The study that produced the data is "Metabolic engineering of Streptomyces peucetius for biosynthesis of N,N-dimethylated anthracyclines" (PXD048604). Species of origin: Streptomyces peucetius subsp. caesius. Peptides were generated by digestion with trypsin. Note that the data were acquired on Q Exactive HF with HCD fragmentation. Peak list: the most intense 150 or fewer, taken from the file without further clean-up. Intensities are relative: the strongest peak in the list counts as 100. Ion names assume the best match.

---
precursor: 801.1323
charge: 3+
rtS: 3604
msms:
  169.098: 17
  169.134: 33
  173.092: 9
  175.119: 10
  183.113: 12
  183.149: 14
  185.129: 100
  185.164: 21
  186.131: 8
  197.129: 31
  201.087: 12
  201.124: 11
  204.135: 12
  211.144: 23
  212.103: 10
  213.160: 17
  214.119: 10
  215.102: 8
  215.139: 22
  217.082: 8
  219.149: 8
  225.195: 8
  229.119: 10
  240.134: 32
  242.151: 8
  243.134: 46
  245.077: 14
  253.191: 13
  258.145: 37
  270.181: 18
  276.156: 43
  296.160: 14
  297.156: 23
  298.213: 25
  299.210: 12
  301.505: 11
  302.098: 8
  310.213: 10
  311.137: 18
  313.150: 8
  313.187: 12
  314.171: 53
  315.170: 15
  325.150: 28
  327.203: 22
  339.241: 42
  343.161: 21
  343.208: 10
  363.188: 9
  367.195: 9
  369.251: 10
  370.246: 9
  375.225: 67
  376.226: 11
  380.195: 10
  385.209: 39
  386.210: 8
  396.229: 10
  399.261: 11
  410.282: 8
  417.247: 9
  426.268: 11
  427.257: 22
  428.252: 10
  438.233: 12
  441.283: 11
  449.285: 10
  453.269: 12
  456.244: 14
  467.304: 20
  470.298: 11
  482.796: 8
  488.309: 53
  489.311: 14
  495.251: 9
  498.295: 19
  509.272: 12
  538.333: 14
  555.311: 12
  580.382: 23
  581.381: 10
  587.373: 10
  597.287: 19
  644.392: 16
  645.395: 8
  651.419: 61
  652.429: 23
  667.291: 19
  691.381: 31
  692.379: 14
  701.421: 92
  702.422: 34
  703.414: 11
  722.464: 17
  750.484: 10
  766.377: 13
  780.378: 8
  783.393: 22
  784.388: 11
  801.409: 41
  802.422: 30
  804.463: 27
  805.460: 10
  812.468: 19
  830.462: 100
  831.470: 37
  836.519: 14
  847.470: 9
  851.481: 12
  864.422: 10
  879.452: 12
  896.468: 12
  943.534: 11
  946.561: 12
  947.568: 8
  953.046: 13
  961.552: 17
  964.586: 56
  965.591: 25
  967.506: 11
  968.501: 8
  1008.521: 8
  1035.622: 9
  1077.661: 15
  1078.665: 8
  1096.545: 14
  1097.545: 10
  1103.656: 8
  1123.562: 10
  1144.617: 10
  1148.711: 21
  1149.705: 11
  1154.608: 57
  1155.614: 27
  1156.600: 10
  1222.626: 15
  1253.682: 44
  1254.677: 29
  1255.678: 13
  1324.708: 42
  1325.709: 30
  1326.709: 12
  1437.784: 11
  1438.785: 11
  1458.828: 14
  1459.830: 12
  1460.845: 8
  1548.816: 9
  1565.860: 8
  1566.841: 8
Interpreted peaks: y2 276.156; y3 375.225; y4 488.309; y5 587.373; y6 644.392; y7 701.421; y8 830.462; y9 943.534; y12 1154.608; y13 1253.682; y14 1324.708; y15 1437.784; y16 1565.860; y17²⁺ 847.470; b2 185.129; b3 298.213; b4 427.257; b5 498.295; b8 836.519; b9 964.586; b9²⁺ 482.796; b10 1077.661; b11 1148.711; b15 1458.828; y2-H2O 258.145; y4-H2O 470.298; y8-H2O 812.468; y16-NH3 1548.816; b9-H2O 946.561; a4 399.261; int(AP) 169.098; int(EA-CO) 173.092; int(PL-CO) 183.149; int(VI-CO) 185.164; int(EA) 201.087; int(VE-CO) 201.124; int(PL) 211.144; int(VI) 213.160; int(GGV) 214.119; int(LE-CO) 215.139; int(VE) 229.119; int(QI) 242.151; int(LE) 243.134; int(GVI) 270.181; int(ALE-H2O) 296.160; int(VN(-nh3)GG) 311.137; int(QIA) 313.187; int(ALE) 314.171; int(AVN(-nh3)G) 325.150; int(GGVI) 327.203; int(PLK) 339.241; int(EGGV) 343.161; int(GVIV) 369.251; int(LKQ) 370.246; int(ALEA) 385.209; int(KQIA) 441.283; int(PLKQI) 580.382; int(PLKQIA) 651.419; b2 iso1 186.131; y3 iso1 376.226; int(ALEA) iso1 386.210; y4 iso1 489.311; int(PLKQI) iso1 581.381; y6 iso1 645.395; y7 iso1 702.422; y8 iso1 831.470; b9-H2O iso1 947.568; b9 iso1 965.591; b10 iso1 1078.665; b11 iso1 1149.705; y12 iso1 1155.614; y13 iso1 1254.677; y13 iso2 1255.678; y14 iso1 1325.709; y14 iso2 1326.709; y15 iso1 1438.785; b15 iso1 1459.830; b15 iso2 1460.845
Peptide: LALEAPLKQIAVN(-nh3)GGLEGGVIVEK
Match confidence: leaning, 70%